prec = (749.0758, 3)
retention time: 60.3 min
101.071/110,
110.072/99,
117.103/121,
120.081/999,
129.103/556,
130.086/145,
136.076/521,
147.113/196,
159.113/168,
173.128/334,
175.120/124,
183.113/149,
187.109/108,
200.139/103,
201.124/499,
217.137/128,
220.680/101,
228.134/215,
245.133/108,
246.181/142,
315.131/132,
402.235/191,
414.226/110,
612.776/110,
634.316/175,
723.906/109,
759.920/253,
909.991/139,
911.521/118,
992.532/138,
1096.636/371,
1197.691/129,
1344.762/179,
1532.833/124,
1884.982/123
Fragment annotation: 147.113 = y1, 246.181 = y2, 911.521 = y7, 1096.636 = y9, 1197.691 = y10, 1344.762 = y11, 1532.833 = y13, 201.124 = b2, 129.103 = y1-H2O, 130.086 = y1-NH3, 183.113 = b2-H2O, 173.128 = a2, 159.113 = SV-CO internal, 187.109 = SV internal, 200.139 = VQ-CO internal, 228.134 = VQ internal, 315.131 = QGE internal, 101.071 = imm. Q, 120.081 = imm. F, 136.076 = imm. Y
Suggested sequence: LSVQGEVSTFTGKLYIEFVK
Reliability: 90%
Chemical formula: C105H165N23O31
Error: +0.6 ppm
Intensity explained: 72%
Backbone bonds with an ion: 8 of 19
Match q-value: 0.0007
Protein: Malectin (MLEC, Q14165)
Location: 178-197
Order not fixed by the main ion series: L1-S2, V3-V7, S8-T9, G12-K13, L14-F18

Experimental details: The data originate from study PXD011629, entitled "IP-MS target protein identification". Monoclonal antibodies were used to immunoprecipitate their target proteins from cell culture extracts, maize or zebrafish tissue lysates. The specific bands, identified by comparison with a negative antibody control on SDS-PAGE and Western blot, were excised and analysed by LC-MS/MS to identify the antigen. Conditions of this sample: material: SDS-PAGE gel band of immunoprecipitate; treatment: immunoprecipitation with monoclonal antibody; extract: antibody pull-down, in-gel digest. The proteins underwent trypsin digestion. The fragmentation method was HCD.